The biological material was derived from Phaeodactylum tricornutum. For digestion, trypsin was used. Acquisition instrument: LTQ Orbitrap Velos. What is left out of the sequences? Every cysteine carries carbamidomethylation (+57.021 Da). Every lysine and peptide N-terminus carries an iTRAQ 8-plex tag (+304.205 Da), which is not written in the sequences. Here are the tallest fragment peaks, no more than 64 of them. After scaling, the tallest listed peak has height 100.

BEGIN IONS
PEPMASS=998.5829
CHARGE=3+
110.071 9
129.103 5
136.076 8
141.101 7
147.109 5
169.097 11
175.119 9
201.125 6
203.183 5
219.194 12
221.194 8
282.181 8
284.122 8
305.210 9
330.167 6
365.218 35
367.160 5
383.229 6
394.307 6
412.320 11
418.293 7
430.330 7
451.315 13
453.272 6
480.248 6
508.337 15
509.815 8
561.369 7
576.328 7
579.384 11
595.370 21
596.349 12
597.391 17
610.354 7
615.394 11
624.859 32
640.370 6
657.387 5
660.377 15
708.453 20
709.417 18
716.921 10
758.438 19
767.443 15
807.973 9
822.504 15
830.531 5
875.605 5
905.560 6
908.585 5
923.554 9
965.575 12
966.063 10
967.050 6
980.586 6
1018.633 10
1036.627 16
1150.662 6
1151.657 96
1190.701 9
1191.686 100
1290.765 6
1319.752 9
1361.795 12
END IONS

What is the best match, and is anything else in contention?
SFAVLTLDPALTVAVPEGTVISGK - 99%

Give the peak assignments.
451.315 (y1), 508.337 (y2), 595.370 (y3), 708.453 (y4), 908.585 (y6), 965.575 (y7), 1191.686 (y9), 596.349 (y9++), 1290.765 (y10), 1361.795 (y11), 610.354 (b3), 709.417 (b4), 822.504 (b5), 923.554 (b6), 1036.627 (b7), 1151.657 (b8), 1319.752 (b10), 1018.633 (b7-H2O), 141.101 (PA-CO internal), 169.097 (PA internal), 201.125 (TV internal), 282.181 (PAL internal), 284.122 (DPA internal), 330.167 (TLD internal), 383.229 (PALT internal), 305.210 (cleaved tag)

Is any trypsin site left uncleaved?
None.

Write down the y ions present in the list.
y1, y2, y3, y4, y6, y7, y9, y10 and y11.

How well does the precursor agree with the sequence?
A theoretical m/z of 998.5843 puts the error at -1.4 ppm.